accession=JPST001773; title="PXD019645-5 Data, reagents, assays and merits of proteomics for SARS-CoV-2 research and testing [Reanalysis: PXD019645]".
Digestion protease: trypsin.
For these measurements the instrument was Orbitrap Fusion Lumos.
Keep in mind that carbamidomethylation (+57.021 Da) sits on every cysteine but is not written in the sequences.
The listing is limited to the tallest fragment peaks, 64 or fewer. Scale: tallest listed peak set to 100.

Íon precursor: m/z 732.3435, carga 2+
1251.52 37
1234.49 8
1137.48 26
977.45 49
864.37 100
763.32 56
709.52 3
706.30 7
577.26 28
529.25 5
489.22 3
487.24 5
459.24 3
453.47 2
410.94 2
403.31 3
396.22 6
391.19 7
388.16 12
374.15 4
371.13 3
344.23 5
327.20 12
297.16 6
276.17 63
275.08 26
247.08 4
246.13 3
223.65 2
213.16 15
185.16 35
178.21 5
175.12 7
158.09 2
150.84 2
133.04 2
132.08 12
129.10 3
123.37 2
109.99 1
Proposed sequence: LVNCLTGEGEDTR (very strong, 99%)
Error: +0.2 ppm
Intensity explained: 88%
Peaks accounted for: y1 at 175.12, y2 at 276.17, y3 at 391.19, y5 at 577.26, y6 at 706.30, y7 at 763.32, y8 at 864.37, y9 at 977.45, y10 at 1137.48, y11 at 1251.52, b2 at 213.16, b3 at 327.20, b4 at 487.24, y1-NH3 at 158.09, y11-NH3 at 1234.49, a2 at 185.16, a4 at 459.24, int(NC-CO) at 247.08, int(NC) at 275.08, int(VNC) at 374.15, int(NCL) at 388.16, imm. C(cam) at 133.04